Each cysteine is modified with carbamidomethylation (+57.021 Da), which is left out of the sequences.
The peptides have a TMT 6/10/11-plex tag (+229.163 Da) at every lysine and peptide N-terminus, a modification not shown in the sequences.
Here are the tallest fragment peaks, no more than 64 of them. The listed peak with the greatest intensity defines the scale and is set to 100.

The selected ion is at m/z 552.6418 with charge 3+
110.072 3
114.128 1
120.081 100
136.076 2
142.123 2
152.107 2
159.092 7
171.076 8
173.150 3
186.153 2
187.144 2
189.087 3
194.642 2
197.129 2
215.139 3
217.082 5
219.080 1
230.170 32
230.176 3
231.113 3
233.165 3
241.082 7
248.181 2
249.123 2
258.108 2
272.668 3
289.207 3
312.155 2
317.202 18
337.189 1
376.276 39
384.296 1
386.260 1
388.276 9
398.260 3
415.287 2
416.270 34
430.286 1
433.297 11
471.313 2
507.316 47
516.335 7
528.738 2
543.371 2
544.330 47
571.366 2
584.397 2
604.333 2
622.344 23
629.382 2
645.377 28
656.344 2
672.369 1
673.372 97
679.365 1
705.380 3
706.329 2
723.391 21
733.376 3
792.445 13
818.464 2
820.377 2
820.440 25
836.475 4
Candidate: SVQEFLTDMK (confidence 99%)
Mods: only the fixed ones
Precursor mass error: +1.8 ppm
Explained intensity: 86%
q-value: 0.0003
Protein: Tyrosine-protein kinase BAZ1B (BAZ1B, Q9UIG0)
Species: Homo sapiens
Measured neutral mass: 1654.904 Da
Peak labels: 376.276 [y1 +K], 507.316 [y2 +M], 622.344 [y3 +D], 723.391 [y4 +T], 836.475 [y5 +L], 317.202 [b1 +S], 416.270 [b2 +V], 544.330 [b3 +Q], 673.372 [b4 +E], 820.440 [b5 +F], 604.333 [y3-H2O], 705.380 [y4-H2O], 818.464 [y5-H2O], 398.260 [b2-H2O], 656.344 [b4-NH3], 289.207 [a1], 388.276 [a2], 516.335 [a3], 645.377 [a4], 792.445 [a5], 187.144 [LT-CO internal], 189.087 [TD-CO internal], 197.129 [LT-H2O internal], 215.139 [LT internal], 217.082 [TD internal], 258.108 [QE internal], 120.081 [imm(F)], 230.170 [tag ion]

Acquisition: Sample from Homo sapiens. Sample conditions: run type: fraction series; material: cells; fraction: 5. The peptides come from proteins digested with trypsin. MS2 spectra: HCD, acquired on Q Exactive HF.